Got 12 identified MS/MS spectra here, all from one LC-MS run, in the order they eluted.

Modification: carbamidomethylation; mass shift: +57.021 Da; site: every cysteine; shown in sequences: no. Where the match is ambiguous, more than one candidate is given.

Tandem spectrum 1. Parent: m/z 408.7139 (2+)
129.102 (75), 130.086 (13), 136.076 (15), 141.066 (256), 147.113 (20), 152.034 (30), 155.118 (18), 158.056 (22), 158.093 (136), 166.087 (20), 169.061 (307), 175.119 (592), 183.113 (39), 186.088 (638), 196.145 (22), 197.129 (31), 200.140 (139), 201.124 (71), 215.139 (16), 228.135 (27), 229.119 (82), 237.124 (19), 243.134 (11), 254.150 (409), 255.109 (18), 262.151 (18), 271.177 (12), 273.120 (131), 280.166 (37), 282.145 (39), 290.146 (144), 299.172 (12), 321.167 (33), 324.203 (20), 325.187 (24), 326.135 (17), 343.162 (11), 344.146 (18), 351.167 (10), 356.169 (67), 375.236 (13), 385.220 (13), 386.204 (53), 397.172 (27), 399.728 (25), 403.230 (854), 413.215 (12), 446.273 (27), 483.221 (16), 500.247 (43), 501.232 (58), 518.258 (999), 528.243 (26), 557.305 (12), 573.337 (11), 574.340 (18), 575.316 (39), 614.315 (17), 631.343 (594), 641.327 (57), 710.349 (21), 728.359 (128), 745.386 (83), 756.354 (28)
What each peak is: 158.09 [a2] | 169.06 [b2-NH3] | 175.12 [y1] | 186.09 [b2] | 200.14 [internal NI-CO] | 201.12 [internal ID-CO] | 228.14 [internal NI] | 229.12 [internal ID] | 271.18 [a3] | 273.12 [y2-NH3] | 282.15 [b3-NH3] | 290.15 [y2] | 299.17 [b3] | 343.16 [internal NID] | 344.15 [internal DLD] | 385.22 [y3-H2O] | 386.20 [y3-NH3] | 397.17 [b4-NH3] | 403.23 [y3] | 500.25 [y4-H2O] | 501.23 [y4-NH3] | 518.26 [y4] | 614.32 [y5-NH3] | 631.34 [y5] | 728.36 [y6-NH3] | 745.39 [y6]
Leading candidate: ANIDLDR [0.99]
Chemical formula: C33H57N11O13; Organism: Sulfurospirillum multivorans; Stretches of unproven order: none

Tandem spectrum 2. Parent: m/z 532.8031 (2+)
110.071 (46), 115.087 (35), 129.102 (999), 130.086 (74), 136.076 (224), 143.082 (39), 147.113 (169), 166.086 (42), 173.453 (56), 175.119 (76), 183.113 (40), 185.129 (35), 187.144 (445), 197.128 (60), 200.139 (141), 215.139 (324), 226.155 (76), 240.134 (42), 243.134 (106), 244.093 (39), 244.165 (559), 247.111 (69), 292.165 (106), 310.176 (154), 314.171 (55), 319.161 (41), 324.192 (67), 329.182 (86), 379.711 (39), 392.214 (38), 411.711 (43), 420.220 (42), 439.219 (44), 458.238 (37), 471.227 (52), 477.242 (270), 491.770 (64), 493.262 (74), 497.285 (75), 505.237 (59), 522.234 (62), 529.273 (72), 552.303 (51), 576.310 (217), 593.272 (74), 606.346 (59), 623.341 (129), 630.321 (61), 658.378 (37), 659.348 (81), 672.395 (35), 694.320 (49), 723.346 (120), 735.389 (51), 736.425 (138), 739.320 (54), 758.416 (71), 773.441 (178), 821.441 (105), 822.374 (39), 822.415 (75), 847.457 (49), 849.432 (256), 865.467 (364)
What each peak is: 129.10 [y1-H2O] | 130.09 [y1-NH3] | 136.08 [Y immonium] | 147.11 [y1] | 183.11 [b2-NH3] | 200.14 [b2] | 292.17 [y2-H2O] | 310.18 [y2] | 314.17 [internal EIA] | 329.18 [b3] | 439.22 [y3] | 497.29 [y8^2+] | 552.30 [y4] | 623.34 [y5] | 736.43 [y6] | 847.46 [y7-H2O] | 865.47 [y7]
Leading candidate: AKEIALEYK [0.99]
Chemical formula: C49H81N11O15; Stretches of unproven order: none

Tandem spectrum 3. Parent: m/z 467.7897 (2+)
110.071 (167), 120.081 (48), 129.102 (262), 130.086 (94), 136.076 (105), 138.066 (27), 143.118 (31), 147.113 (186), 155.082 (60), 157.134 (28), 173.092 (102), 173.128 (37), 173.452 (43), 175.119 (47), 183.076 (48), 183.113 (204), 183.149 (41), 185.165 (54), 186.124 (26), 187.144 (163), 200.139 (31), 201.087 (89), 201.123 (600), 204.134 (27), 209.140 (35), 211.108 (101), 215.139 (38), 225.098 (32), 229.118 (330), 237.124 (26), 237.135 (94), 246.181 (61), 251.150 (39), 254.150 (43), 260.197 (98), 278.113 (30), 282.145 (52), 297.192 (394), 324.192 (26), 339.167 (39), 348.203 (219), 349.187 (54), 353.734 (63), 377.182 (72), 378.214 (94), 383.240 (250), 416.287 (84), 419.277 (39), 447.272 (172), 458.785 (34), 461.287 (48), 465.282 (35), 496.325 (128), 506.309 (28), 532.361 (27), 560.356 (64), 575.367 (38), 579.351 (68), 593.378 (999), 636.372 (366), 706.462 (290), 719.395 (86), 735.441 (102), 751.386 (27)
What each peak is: 110.07 [H immonium] | 129.10 [y1-H2O] | 130.09 [y1-NH3] | 147.11 [y1] | 201.12 [a2] | 209.14 [internal HV-CO] | 211.11 [b2-H2O] | 229.12 [b2] | 237.14 [internal HV] | 246.18 [y2] | 251.15 [internal LH] | 297.19 [y5^2+] | 324.19 [b3-H2O] | 348.20 [internal PLH] | 353.73 [y6^2+] | 383.24 [y3] | 447.27 [internal PLHV] | 458.79 [precursor-H2O^2+] | 461.29 [internal LPLH] | 496.33 [y4] | 593.38 [y5] | 706.46 [y6]
Leading candidate: EVLPLHVK [0.99]
Chemical formula: C44H75N11O11; Organism: Sulfurospirillum multivorans; Stretches of unproven order: E1-V2
Apparently also in the isolation window: EAVGYGVIK [z=2] - 201.09 [b2] | 260.20 [y2] | 416.29 [y4] | 579.35 [y5] | 636.37 [y6] | 735.44 [y7]

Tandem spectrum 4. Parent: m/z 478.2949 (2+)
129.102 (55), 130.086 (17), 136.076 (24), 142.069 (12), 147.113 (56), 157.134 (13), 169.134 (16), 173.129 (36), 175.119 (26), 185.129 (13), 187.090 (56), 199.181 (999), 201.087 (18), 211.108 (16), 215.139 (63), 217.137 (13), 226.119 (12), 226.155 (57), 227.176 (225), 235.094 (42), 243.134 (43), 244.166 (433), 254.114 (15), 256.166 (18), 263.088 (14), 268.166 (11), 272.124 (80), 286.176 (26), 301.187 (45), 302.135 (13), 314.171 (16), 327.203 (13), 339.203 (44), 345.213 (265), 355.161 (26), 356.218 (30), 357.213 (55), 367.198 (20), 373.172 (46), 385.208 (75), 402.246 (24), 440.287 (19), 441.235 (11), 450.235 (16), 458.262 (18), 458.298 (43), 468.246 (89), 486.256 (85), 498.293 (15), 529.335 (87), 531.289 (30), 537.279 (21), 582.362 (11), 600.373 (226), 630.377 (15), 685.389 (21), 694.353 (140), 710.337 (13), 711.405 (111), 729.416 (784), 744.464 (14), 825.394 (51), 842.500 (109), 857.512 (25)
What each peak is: 129.10 [y1-H2O] | 130.09 [y1-NH3] | 147.11 [y1] | 157.13 [internal AI-CO] | 185.13 [internal AI] | 199.18 [a2] | 201.09 [internal EA] | 215.14 [internal IT] | 226.16 [y2-H2O] | 227.18 [b2] | 243.13 [internal IE] | 244.17 [y2] | 254.11 [internal EAA-H2O] | 256.17 [y5-H2O^2+] | 268.17 [internal AIT-H2O] | 272.12 [internal EAA] | 286.18 [internal AIT] | 314.17 [internal IEA] | 327.20 [y3-H2O] | 345.21 [y3] | 356.22 [b3] | 357.21 [internal AAIT] | 385.21 [internal IEAA] | 440.29 [y4-H2O] | 458.30 [y4] | 498.29 [b5] | 529.34 [y5] | 582.36 [y6-H2O] | 600.37 [y6] | 711.41 [y7-H2O] | 729.42 [y7] | 842.50 [y8]
Leading candidate: LIEAAITPK [0.99]
Chemical formula: C44H78N10O13; Organism: Sulfurospirillum multivorans; Stretches of unproven order: none

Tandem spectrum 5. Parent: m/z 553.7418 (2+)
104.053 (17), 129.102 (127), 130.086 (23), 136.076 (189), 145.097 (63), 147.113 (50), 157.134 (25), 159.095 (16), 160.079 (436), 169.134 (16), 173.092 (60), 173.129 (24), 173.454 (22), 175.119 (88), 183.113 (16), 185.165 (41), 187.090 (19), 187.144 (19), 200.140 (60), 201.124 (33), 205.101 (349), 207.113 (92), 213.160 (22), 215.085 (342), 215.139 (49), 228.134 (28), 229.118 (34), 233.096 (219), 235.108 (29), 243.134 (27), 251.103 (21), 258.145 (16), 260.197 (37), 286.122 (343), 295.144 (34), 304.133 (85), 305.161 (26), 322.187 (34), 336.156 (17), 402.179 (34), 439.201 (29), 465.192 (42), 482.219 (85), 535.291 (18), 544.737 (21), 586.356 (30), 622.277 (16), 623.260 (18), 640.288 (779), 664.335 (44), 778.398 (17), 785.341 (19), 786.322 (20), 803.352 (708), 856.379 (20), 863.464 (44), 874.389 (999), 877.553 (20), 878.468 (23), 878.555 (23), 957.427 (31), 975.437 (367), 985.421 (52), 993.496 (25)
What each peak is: 104.05 [M immonium] | 136.08 [Y immonium] | 145.10 [internal TA-CO] | 173.09 [internal TA] | 175.12 [y1] | 205.10 [a2] | 207.11 [internal AY-CO] | 215.09 [b2-H2O] | 233.10 [b2] | 235.11 [internal AY] | 251.10 [internal YS] | 286.12 [b3-H2O] | 304.13 [b3] | 305.16 [y2-NH3] | 322.19 [y2] | 336.16 [internal TAY] | 402.18 [y6^2+] | 465.19 [y3-NH3] | 482.22 [y3] | 544.74 [precursor-H2O^2+] | 622.28 [y5-H2O] | 623.26 [y5-NH3] | 640.29 [y5] | 785.34 [y6-H2O] | 786.32 [y6-NH3] | 803.35 [y6] | 856.38 [y7-H2O] | 874.39 [y7] | 957.43 [y8-H2O] | 975.44 [y8]
Leading candidate: MTAYSACFR [0.99]
Chemical formula: C47H71N13O14S2; Organism: Sulfurospirillum multivorans; Stretches of unproven order: S5-A6

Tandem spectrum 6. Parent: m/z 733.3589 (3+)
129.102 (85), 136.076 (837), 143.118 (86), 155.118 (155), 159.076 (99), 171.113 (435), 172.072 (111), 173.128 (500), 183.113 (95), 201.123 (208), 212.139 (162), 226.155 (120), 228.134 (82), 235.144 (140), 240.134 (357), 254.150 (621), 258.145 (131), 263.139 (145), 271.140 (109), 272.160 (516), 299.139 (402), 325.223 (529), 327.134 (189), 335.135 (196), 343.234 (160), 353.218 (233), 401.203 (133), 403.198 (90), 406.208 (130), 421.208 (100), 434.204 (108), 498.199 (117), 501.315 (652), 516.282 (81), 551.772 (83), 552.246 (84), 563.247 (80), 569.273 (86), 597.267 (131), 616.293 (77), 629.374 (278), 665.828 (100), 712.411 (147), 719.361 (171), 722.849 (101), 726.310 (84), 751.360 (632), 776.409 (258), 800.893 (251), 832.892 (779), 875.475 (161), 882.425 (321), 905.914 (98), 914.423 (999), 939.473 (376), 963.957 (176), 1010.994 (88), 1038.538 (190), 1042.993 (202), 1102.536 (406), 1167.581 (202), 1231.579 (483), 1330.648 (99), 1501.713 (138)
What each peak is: 129.10 [y1-H2O] | 136.08 [Y immonium] | 143.12 [a2] | 159.08 [internal GT] | 171.11 [b2] | 172.07 [internal GN] | 173.13 [internal TV-CO] | 183.11 [internal TV-H2O] | 201.12 [internal TV] | 235.14 [internal VY-CO] | 240.13 [internal GTV-H2O] | 254.15 [b3-H2O] | 258.15 [internal GTV] | 263.14 [internal VY] | 271.14 [internal GNV] | 272.16 [b3] | 299.14 [internal YY-CO] | 327.13 [internal YY] | 335.14 [internal YGN] | 353.22 [b4-H2O] | 421.21 [internal GTVY] | 434.20 [internal YGNV] | 498.20 [internal YYGN] | 501.32 [y4] | 516.28 [b5-H2O] | 551.77 [y8^2+] | 616.29 [y9^2+] | 629.37 [y5] | 665.83 [y10^2+] | 712.41 [y6-CH4SO] | 719.36 [y12-CH4SO^2+] | 722.85 [y11^2+] | 751.36 [y12^2+] | 776.41 [y6] | 800.89 [y13-CH4SO^2+] | 832.89 [y13^2+] | 875.48 [y7-CH4SO] | 882.43 [y14-CH4SO^2+] | 905.91 [y14-NH3^2+] | 914.42 [y14^2+] | 939.47 [y7] | 963.96 [y15^2+] | 1010.99 [y17-CH4SO^2+] | 1038.54 [y8-CH4SO] | 1042.99 [y17^2+] | 1102.54 [y8] | 1167.58 [y9-CH4SO] | 1231.58 [y9] | 1330.65 [y10] | 1501.71 [y12]
Leading candidate: IGTVYYGNVEYYM(+15.99)QPTRK [0.99]
Chemical formula: C100H148N24O30S; Stretches of unproven order: P15-K18

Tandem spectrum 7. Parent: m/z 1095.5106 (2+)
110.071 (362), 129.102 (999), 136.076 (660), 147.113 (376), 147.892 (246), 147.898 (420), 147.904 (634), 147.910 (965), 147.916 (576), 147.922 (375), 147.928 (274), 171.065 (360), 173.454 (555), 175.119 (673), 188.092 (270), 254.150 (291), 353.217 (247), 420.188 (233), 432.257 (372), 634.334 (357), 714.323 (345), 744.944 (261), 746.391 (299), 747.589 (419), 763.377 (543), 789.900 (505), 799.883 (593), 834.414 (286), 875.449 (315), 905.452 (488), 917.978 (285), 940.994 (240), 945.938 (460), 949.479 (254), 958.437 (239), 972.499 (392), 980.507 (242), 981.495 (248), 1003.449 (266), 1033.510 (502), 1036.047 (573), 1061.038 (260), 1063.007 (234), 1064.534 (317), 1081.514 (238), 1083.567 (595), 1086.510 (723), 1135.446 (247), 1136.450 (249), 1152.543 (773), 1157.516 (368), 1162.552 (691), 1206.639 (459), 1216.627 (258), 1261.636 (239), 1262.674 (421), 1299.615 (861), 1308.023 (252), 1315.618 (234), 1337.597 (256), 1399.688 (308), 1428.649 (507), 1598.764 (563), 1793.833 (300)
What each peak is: 110.07 [H immonium] | 136.08 [Y immonium] | 175.12 [y1] | 432.26 [y4] | 634.33 [y6] | 714.32 [b13^2+] | 763.38 [y7] | 799.88 [y15^2+] | 834.41 [y8] | 905.45 [y9] | 945.94 [y17^2+] | 1003.45 [y18^2+] | 1033.51 [y10] | 1086.51 [precursor-H2O^2+] | 1157.52 [b10] | 1162.55 [y11] | 1299.62 [y12] | 1428.65 [y13] | 1598.76 [y15]
Leading candidate: LADYEGLEHEQAAEAMGISR [0.99]
Chemical formula: C92H144N26O34S; Organism: Sulfurospirillum multivorans; Stretches of unproven order: L1-A2, Y4-E5, G6-L7, A15-M16, G17-S19

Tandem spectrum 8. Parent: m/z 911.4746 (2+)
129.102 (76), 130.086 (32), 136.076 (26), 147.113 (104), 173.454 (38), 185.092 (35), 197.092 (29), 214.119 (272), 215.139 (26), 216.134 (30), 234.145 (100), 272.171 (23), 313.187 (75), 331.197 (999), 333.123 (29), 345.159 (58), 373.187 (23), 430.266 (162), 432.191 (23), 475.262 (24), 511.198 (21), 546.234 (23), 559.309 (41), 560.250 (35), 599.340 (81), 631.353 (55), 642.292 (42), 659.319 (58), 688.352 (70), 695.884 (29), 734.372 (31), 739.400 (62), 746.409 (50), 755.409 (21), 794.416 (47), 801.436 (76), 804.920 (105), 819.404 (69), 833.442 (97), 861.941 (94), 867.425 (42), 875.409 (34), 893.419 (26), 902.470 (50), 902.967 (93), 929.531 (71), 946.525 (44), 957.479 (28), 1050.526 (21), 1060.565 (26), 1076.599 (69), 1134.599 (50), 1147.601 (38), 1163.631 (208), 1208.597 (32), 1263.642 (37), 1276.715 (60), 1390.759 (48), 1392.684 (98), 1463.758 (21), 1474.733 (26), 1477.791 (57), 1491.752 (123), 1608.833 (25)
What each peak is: 129.10 [y1-H2O] | 130.09 [y1-NH3] | 147.11 [y1] | 185.09 [internal PS] | 197.09 [b2-NH3] | 214.12 [b2] | 216.13 [y2-H2O] | 234.15 [y2] | 313.19 [y3-H2O] | 331.20 [y3] | 333.12 [internal NMS] | 345.16 [b3] | 430.27 [y4] | 432.19 [b4] | 546.23 [b5] | 559.31 [y5] | 642.29 [b6-NH3] | 659.32 [b6] | 688.35 [y6] | 695.88 [y12^2+] | 739.40 [y13^2+] | 801.44 [y7] | 804.92 [y14^2+] | 861.94 [y15^2+] | 875.41 [b8-H2O] | 893.42 [b8] | 902.47 [precursor-H2O^2+] | 902.97 [precursor-NH3^2+] | 929.53 [y8] | 1076.60 [y9] | 1134.60 [b10] | 1163.63 [y10] | 1263.64 [b11] | 1276.72 [y11] | 1390.76 [y12] | 1392.68 [b12] | 1463.76 [a13] | 1474.73 [b13-NH3] | 1477.79 [y13] | 1491.75 [b13] | 1608.83 [y14]
Leading candidate: VNMSNLSFKIEEVPSK [0.99]
Chemical formula: C80H132N20O26S; Organism: Sulfurospirillum multivorans; Stretches of unproven order: none

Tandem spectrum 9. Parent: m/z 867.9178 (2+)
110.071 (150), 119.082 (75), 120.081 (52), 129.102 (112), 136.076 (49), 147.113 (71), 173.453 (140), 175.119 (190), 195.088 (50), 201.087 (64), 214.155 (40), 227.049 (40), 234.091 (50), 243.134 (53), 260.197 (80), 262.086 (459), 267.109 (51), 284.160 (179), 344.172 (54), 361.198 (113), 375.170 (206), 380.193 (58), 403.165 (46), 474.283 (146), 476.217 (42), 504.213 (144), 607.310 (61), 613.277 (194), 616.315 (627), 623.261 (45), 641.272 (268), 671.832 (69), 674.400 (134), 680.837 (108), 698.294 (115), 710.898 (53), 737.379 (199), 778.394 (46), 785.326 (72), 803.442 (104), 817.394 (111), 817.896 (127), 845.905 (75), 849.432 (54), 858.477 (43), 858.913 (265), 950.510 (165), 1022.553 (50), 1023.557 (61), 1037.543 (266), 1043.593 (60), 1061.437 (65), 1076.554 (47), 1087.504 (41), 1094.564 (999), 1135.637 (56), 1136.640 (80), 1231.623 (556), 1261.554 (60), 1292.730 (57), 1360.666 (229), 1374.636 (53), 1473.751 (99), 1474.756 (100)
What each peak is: 110.07 [H immonium] | 120.08 [F immonium] | 175.12 [y1] | 195.09 [internal HG] | 234.09 [a2] | 243.13 [internal LE] | 262.09 [b2] | 267.11 [internal EH] | 344.17 [y2-NH3] | 361.20 [y2] | 375.17 [b3] | 380.19 [internal LEH] | 403.17 [internal CLE] | 474.28 [y3] | 476.22 [a4] | 504.21 [b4] | 607.31 [y10-H2O^2+] | 613.28 [a5] | 616.32 [y10^2+] | 623.26 [b5-H2O] | 641.27 [b5] | 671.83 [y11-H2O^2+] | 674.40 [y5] | 680.84 [y11^2+] | 698.29 [b6] | 737.38 [y12^2+] | 785.33 [b7] | 803.44 [y6] | 817.39 [y13^2+] | 817.90 [y13^2+ isotope] | 858.91 [precursor-H2O^2+] | 950.51 [y7] | 1037.54 [y8] | 1061.44 [b9] | 1076.55 [y9-H2O] | 1094.56 [y9] | 1231.62 [y10] | 1261.55 [b11] | 1360.67 [y11] | 1374.64 [b12] | 1473.75 [y12] | 1474.76 [y12 isotope]
Leading candidate: TCLEHGSFETVLWR [0.99]
Chemical formula: C77H115N21O23S; Organism: Sulfurospirillum multivorans; Stretches of unproven order: T10-V11

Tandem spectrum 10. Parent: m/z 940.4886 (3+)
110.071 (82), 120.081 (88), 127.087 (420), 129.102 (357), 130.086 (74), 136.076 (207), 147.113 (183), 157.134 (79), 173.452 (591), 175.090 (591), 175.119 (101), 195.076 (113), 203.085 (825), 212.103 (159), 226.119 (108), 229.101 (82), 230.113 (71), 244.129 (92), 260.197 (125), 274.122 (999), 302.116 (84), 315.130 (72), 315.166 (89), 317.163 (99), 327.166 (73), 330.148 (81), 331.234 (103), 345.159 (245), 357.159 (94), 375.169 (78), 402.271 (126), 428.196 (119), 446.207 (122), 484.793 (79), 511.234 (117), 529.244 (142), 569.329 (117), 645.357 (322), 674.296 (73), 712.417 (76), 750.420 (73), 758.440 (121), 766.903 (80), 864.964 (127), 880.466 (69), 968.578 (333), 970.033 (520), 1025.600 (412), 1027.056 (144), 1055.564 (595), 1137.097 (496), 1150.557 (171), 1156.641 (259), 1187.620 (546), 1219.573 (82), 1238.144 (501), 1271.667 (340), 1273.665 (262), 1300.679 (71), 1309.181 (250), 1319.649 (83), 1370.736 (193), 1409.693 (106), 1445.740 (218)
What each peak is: 129.10 [y1-H2O] | 130.09 [y1-NH3] | 136.08 [Y immonium] | 147.11 [y1] | 175.09 [a2] | 203.09 [b2] | 212.10 [internal NP] | 226.12 [internal AAT-H2O] | 244.13 [internal AAT] | 260.20 [y2] | 274.12 [b3] | 315.13 [internal NEA] | 317.16 [a4] | 331.23 [y3] | 345.16 [b4] | 375.17 [internal MAAT] | 402.27 [y4] | 428.20 [b5-H2O] | 446.21 [b5] | 484.79 [y9^2+] | 529.24 [b6-H2O] | 569.33 [internal PLTEK] | 645.36 [y6] | 758.44 [y7] | 864.96 [y16^2+] | 968.58 [y9] | 970.03 [y18^2+] | 1025.60 [y10] | 1027.06 [y19^2+] | 1055.56 [y20^2+] | 1137.10 [y21^2+] | 1156.64 [y11] | 1187.62 [y22^2+] | 1238.14 [y23^2+] | 1271.67 [y12] | 1273.67 [y24^2+] | 1300.68 [y25-NH3^2+] | 1309.18 [y25^2+] | 1370.74 [y13]
Leading candidate: AMAATTYGNPLTEKVDMGPLINEAAIK [0.90]
Chemical formula: C123H203N31O40S2; Organism: Sulfurospirillum multivorans; Stretches of unproven order: A1-M2, P10-L11, T12-K14, P19-L20, N22-E23

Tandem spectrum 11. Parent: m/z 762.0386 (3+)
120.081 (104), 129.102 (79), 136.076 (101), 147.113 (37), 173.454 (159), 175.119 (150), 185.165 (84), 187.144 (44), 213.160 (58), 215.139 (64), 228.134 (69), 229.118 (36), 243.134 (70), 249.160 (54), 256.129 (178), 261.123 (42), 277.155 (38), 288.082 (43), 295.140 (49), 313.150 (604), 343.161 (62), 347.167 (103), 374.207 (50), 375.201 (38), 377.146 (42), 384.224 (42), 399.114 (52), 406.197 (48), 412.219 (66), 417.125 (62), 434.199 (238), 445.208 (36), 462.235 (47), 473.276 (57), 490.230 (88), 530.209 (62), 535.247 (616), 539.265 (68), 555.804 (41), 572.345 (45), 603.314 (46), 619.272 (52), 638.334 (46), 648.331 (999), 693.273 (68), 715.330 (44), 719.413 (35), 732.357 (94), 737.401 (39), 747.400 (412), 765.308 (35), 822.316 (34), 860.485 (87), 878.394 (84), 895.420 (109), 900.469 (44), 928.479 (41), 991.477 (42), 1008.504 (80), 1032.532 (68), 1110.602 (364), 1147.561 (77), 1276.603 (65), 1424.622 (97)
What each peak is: 120.08 [F immonium] | 136.08 [Y immonium] | 175.12 [y1] | 185.17 [internal LV-CO] | 187.14 [internal IT-CO] | 213.16 [internal LV] | 215.14 [internal IT] | 229.12 [b2] | 243.13 [internal LE] | 249.16 [internal YI-CO] | 277.16 [internal YI] | 288.08 [internal DGD] | 343.16 [b3] | 347.17 [y3] | 374.21 [y7^2+] | 375.20 [internal NFL] | 377.15 [internal DNF] | 406.20 [internal LEY] | 417.13 [internal EDGD] | 434.20 [y4] | 462.24 [a4] | 490.23 [b4] | 535.25 [y5] | 603.31 [b5] | 648.33 [y6] | 715.33 [b6-NH3] | 732.36 [b6] | 747.40 [y7] | 860.49 [y8] | 878.39 [b7-NH3] | 895.42 [b7] | 991.48 [b8-NH3] | 1008.50 [b8] | 1032.53 [y10] | 1147.56 [y11] | 1276.60 [y12] | 1424.62 [b12]
Leading candidate: LDNFLEYIEDGDLVITSGDR [0.99]
Chemical formula: C100H154N24O37; Organism: Sulfurospirillum multivorans; Stretches of unproven order: L1-D2, G11-D12, G18-D19

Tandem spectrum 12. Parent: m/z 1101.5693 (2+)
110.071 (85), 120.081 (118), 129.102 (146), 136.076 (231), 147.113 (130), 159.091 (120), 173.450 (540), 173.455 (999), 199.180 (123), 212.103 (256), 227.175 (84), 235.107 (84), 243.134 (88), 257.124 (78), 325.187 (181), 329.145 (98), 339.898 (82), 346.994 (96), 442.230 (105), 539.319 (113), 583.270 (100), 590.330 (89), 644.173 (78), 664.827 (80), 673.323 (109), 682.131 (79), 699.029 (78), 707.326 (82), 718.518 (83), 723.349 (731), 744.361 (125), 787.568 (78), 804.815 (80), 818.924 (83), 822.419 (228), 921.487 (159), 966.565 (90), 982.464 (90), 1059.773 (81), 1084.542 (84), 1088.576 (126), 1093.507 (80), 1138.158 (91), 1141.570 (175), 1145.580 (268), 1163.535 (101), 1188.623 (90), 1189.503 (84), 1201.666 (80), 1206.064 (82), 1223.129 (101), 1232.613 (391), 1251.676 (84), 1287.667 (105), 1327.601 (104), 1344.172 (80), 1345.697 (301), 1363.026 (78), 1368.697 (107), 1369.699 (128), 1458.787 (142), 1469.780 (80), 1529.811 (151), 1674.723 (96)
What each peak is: 673.32 [b6] | 744.36 [b7] | 1145.58 [y11] | 1232.61 [y12] | 1345.70 [y13] | 1458.79 [y14] | 1529.81 [y15]
Leading candidate: AMLEDIAIISGGEVISEELGR [0.90]
Chemical formula: C94H160N24O34S; Stretches of unproven order: A1-I6, G11-R21

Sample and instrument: Organisms in this study: Sulfurospirillum multivorans and Sulfurospirillum cavolei NBRC 109482. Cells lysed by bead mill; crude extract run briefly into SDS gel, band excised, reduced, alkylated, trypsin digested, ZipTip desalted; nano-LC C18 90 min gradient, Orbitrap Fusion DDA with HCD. Experimental condition: material: cells; extract: crude extract, short SDS gel cleanup. Protease for the digest: trypsin. Tandem mass spectra were obtained on Orbitrap Fusion by means of HCD fragmentation.